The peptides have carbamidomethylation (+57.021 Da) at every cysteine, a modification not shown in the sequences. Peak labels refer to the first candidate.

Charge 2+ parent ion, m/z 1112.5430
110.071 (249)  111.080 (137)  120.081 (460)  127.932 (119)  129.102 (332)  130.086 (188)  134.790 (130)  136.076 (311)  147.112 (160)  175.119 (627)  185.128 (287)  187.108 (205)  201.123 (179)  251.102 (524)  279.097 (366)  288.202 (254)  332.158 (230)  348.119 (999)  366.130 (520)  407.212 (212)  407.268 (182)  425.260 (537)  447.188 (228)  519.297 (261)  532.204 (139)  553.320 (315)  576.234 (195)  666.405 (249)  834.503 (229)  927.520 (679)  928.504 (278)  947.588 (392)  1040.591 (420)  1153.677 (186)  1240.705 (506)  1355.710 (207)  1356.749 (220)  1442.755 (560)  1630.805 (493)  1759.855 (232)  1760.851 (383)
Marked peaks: 175.119 (y1 +R) | 288.202 (y2 +L) | 425.260 (y3 +H) | 553.320 (y4 +Q) | 666.405 (y5 +L) | 927.520 (y7 +NF) | 1040.591 (y8 +L) | 1153.677 (y9 +L) | 1240.705 (y10 +S) | 1442.755 (y12 +SD) | 1630.805 (y14 +GM) | 1759.855 (y15 +E) | 279.097 (b2 +DY) | 366.130 (b3 +S) | 348.119 (b3-18) | 447.188 (b4-18) | 576.234 (b5-18) | 251.102 (a2) | 187.108 (int SV) | 201.123 (int SL) | 110.071 (immonium H) | 120.081 (immonium F) | 136.076 (immonium Y) | 1760.851 (y15 isotope)
Hits:
  DYSVEGMSDSLLNFLQHLR [confident, 99%]
Mods: none; Molecular formula: C97H150N26O32S; Error: +3.8 ppm; Explained intensity: 72%; Cleavages seen: 14 of 18; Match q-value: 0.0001; Protein match: General transcription factor IIH subunit 4 (GTF2H4, Q92759); Residues: 248-266; Precursor neutral mass: 2223.071 Da; Stretches of unproven order: D1-Y2, G6-M7, S8-D9, N13-F14

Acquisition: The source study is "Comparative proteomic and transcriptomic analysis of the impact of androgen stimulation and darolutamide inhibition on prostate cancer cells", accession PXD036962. Sample from Homo sapiens. Conditions of this sample: strain: VCaP; material: prostate cancer cell line. Protease: trypsin. Measured on Q Exactive Plus (HCD).